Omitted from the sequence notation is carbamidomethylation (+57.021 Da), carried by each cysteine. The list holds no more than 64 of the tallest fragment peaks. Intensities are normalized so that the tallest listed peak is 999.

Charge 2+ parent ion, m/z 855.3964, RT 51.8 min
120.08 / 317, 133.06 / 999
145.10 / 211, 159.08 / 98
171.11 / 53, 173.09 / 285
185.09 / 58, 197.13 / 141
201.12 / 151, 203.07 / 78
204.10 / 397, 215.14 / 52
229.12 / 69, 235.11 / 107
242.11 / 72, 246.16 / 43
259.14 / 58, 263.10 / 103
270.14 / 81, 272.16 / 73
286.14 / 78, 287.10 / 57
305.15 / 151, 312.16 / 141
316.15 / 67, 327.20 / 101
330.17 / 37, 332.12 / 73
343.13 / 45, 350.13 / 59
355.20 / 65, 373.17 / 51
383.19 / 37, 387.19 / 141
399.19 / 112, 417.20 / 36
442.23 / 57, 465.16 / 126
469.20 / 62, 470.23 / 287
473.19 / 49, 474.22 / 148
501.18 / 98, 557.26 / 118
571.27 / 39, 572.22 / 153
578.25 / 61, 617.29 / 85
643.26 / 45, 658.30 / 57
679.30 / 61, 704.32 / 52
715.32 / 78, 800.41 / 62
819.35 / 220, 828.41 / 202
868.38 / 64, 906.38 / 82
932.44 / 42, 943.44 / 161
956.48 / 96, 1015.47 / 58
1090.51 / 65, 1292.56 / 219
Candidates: {"TGLDSPSGIDFSDITAN": "99%"}
Theoretical neutral mass: 1708.7792 Da | Neutral mass: 1708.778 Da | Cleavage: one end was not made by the enzyme | Order taken from the database: T1-G2, S12-D13
Fragment assignments: 120.08 -> F immonium; 133.06 -> y1+; 145.10 -> internal-TA-CO; 159.08 -> b2+; 171.11 -> internal-GL; 173.09 -> internal-TA; 185.09 -> internal-SP; 197.13 -> internal-IT-H2O; 201.12 -> internal-LD-CO; 203.07 -> internal-DS; 204.10 -> y2+; 215.14 -> internal-IT; 229.12 -> internal-LD; 235.11 -> internal-FS; 242.11 -> internal-PSG; 263.10 -> internal-DF; 272.16 -> b3+; 286.14 -> internal-GLD; 305.15 -> y3+; 312.16 -> internal-DIT-H2O; 316.15 -> internal-LDS; 330.17 -> internal-DIT; 332.12 -> internal-DFS-H2O; 350.13 -> internal-DFS; 355.20 -> internal-PSGI; 373.17 -> internal-GLDS; 387.19 -> b4+; 417.20 -> internal-SDIT; 465.16 -> internal-DFSD; 470.23 -> internal-PSGID; 474.22 -> b5+; 571.27 -> b6+; 617.29 -> internal-PSGIDF; 658.30 -> b7+; 715.32 -> b8+; 800.41 -> a9+; 828.41 -> b9+; 943.44 -> b10+; 1090.51 -> b11+; 1292.56 -> b13+

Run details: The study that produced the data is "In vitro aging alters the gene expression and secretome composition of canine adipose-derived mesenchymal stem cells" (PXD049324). Organism: Canis lupus familiaris. Conditions of this sample: strain: adipose-derived mesenchymal stem cells; material: secretome (conditioned culture medium); health: healthy donor; medium: serum-free DMEM low glucose, 48 h; extract: TCA/deoxycholate protein precipitation, trypsin digest. The proteins had been digested by trypsin. Acquired on Q Exactive Plus.